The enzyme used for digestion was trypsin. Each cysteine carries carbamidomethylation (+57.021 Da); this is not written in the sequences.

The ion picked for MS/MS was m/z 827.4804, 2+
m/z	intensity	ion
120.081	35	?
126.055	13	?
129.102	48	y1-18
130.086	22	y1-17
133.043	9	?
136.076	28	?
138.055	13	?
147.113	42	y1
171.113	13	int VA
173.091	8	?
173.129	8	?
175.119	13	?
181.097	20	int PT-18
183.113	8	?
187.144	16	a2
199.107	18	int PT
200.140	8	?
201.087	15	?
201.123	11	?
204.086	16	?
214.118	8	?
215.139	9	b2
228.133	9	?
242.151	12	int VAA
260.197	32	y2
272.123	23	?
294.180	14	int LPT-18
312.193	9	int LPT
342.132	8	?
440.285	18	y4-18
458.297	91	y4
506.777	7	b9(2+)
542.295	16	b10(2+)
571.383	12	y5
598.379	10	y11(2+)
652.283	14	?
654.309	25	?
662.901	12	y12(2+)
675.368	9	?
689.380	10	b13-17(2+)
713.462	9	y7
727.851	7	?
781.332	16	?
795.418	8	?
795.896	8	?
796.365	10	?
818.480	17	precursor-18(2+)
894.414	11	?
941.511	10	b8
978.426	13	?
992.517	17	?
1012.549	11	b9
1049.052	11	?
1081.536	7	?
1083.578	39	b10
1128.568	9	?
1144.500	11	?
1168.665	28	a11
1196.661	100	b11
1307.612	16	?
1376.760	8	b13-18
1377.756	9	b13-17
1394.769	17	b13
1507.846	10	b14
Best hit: ITDENRLVAALPTIK (confidence 0.99)
Formula: C73H128N20O23
Mass error: +0.1 ppm
Share of listed intensity explained: 62%
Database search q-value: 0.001
Measured neutral mass: 1652.946 Da
Residues the ladder does not order: I1-T2, N5-V8, P12-T13